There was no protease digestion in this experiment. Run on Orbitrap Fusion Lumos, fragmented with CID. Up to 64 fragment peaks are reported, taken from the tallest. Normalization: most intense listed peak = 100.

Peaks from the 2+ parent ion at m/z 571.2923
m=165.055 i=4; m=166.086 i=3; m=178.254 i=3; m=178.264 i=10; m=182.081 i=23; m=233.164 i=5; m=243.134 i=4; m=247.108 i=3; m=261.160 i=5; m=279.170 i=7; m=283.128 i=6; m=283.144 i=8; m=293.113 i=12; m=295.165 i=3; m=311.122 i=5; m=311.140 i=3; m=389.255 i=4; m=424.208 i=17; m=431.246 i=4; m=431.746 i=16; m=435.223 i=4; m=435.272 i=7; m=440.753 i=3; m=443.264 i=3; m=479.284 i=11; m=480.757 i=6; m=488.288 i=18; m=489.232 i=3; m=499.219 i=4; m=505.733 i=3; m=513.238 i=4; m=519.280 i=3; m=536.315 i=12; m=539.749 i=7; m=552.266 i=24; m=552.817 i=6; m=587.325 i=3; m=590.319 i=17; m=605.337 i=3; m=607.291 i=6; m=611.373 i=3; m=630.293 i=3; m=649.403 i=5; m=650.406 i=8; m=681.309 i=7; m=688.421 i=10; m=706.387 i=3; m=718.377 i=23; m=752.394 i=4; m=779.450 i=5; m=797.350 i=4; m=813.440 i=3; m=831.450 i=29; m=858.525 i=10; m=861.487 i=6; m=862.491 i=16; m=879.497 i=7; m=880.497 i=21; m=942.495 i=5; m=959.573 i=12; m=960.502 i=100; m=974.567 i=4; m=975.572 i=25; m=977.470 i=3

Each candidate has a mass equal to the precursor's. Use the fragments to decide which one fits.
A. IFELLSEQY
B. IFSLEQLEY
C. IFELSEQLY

Select B (IFSLEQLEY).

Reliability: 99%
Ions assigned:
  960.502 b8
  552.266 y4
  182.081 y1
  718.377 b6
  424.208 y3
  590.319 b5
  293.113 y2-H2O
  681.309 y5
  942.495 b8-H2O
  311.122 y2
  261.160 b2
  233.164 a2
  243.134 int(LE)
  443.264 b4-H2O
Apparently also in the isolation window: FLTELTRLF/2 at m/z 570.33, with y1 166.086, y2 279.170, y3 435.272, y4 536.315, y5 649.403, b7 861.487, y7 879.497, b8 974.567